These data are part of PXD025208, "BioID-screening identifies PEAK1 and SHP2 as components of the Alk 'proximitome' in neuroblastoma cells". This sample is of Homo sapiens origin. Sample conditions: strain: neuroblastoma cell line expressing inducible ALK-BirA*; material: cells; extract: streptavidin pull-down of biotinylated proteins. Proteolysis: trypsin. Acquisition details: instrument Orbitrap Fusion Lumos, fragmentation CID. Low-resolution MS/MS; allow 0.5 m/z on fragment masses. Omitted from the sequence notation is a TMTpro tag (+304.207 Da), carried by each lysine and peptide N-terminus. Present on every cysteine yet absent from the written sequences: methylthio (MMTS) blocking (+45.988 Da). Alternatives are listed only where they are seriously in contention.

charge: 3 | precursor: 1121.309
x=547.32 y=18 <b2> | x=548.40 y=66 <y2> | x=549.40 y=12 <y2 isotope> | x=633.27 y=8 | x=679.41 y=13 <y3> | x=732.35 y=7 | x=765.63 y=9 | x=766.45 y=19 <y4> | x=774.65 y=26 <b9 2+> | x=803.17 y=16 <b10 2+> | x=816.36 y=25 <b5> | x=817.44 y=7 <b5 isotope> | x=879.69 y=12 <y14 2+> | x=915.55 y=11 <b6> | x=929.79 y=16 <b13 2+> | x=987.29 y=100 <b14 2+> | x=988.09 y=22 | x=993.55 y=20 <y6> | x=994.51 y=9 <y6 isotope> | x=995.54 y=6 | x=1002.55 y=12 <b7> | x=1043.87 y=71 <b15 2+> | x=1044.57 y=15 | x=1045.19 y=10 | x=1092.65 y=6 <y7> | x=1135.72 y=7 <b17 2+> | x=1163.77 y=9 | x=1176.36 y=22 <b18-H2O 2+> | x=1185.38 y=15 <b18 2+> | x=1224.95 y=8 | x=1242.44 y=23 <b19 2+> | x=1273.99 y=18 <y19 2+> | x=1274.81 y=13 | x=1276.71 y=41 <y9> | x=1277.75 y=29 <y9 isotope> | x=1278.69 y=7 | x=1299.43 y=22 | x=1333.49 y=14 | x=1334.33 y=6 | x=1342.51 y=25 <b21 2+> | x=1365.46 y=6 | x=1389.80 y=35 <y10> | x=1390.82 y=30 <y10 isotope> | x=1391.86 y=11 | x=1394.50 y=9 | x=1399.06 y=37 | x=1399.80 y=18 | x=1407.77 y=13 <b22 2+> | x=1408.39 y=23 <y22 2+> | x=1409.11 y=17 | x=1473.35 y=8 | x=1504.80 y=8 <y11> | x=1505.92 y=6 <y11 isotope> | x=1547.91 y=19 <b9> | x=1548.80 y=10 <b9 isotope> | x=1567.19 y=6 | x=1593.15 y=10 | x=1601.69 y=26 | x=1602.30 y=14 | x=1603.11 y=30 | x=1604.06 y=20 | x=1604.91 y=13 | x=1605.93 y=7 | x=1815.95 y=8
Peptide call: LEGPDVSLKGPGVDLPSVNLSMPK (0.99)
Mods: only the fixed ones; Elemental formula: C132[13C]21H256N30[15N]6O44S; Theoretical neutral mass: 3360.9148 Da; Cleavages seen: 15 of 23; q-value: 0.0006; Source protein: Neuroblast differentiation-associated protein AHNAK (AHNAK, Q09666); Position in protein: 5273-5296; Precursor neutral mass: 3360.905 Da